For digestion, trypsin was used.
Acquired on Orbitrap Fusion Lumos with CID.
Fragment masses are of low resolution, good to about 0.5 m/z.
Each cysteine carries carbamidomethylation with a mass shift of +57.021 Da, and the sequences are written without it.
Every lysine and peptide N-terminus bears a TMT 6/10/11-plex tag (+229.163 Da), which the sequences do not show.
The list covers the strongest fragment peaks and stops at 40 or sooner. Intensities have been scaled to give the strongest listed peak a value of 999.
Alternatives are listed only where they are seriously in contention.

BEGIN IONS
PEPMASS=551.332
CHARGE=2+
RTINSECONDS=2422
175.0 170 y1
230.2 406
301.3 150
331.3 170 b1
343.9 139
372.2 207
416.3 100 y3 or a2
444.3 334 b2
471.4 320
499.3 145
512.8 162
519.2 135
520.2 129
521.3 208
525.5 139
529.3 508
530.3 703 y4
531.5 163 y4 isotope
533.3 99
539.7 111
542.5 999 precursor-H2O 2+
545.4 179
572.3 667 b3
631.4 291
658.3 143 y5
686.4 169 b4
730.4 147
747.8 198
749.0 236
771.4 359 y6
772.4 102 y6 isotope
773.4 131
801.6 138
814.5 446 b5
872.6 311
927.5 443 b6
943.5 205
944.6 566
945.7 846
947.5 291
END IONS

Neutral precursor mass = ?
Take the m/z, subtract 1.00728, multiply what remains by 2, and you get 1100.649 Da.

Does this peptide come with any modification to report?
No.

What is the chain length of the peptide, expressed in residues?
7 residues long.

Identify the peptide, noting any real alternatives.
TIQNQLR [very strong]

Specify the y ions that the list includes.
y1, y4, y5 and y6.

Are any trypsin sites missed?
Missed sites: 0.